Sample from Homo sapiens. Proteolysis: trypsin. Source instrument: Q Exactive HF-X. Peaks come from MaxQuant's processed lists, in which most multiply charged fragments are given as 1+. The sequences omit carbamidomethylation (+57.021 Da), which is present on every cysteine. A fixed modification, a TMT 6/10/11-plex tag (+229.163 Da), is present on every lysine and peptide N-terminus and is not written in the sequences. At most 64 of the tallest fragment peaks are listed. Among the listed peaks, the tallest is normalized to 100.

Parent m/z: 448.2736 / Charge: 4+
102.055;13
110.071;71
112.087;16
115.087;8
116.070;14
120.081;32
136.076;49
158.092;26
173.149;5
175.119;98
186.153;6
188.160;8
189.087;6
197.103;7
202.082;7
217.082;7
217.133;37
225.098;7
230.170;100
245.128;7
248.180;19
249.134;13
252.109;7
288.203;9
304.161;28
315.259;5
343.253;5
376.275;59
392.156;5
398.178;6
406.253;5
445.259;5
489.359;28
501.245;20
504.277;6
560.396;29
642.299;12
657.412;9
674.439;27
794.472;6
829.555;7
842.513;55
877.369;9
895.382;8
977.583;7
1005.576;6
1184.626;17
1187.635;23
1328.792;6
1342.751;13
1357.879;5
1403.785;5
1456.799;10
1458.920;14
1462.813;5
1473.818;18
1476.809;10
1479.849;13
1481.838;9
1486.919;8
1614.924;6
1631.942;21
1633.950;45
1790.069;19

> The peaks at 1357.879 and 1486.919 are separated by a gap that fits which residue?
Observed difference: 129.040. Matching residue: glutamate (E). Residue mass: 129.043.

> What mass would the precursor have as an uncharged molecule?
1789.065 Da, which is the difference m/z − 1.00728 multiplied by 4.

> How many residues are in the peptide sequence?
The peptide has 9 residues.

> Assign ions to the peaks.
102.06: Imm-E
112.09: Imm-R-17
158.09: y1-17
175.12: y1
230.17: tag ion
304.16: y2
315.26: a1
343.25: b1
829.56: b3
1357.88: b6
1458.92: a7
1486.92: b7
1790.07: precursor

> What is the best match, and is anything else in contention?
IKENKGEER
Match confidence: secure, 99%

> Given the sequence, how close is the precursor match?
The m/z calculates to 448.2739, so the error is -0.7 ppm.

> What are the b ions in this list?
b1, b3, b6 and b7.

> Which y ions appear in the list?
y1 and y2.